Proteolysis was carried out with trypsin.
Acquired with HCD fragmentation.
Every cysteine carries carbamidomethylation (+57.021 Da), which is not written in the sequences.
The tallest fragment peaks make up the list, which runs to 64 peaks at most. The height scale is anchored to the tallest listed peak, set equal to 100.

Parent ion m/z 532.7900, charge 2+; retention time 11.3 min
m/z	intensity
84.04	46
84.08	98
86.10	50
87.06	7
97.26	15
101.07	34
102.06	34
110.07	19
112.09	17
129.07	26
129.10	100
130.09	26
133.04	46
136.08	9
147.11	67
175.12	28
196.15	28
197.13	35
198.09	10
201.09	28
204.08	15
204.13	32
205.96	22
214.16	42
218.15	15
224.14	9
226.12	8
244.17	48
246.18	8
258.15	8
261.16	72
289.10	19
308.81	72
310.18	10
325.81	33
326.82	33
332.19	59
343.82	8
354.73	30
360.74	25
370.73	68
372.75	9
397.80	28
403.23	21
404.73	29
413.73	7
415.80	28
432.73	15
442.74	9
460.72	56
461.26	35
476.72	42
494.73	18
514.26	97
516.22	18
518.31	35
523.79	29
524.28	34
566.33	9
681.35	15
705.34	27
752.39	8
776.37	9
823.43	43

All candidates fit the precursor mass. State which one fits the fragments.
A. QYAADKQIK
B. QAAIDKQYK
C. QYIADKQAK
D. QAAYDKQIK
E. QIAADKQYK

QIAADKQYK, candidate E.

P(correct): 0.99
Ions assigned: y1-H2O at 129.10; imm(K-NH3) at 84.08; y1 at 147.11; imm(L/I) at 86.10; imm(Q-NH3) at 84.04; y7 at 823.43; a2 at 214.16; precursor-NH3++ at 524.28; a1 at 101.07; precursor-H2O++ at 523.79; y1-NH3 at 130.09; y5 at 681.35; y2 at 310.18; imm(Y) at 136.08; y4 at 566.33; b2-H2O at 224.14; y6 at 752.39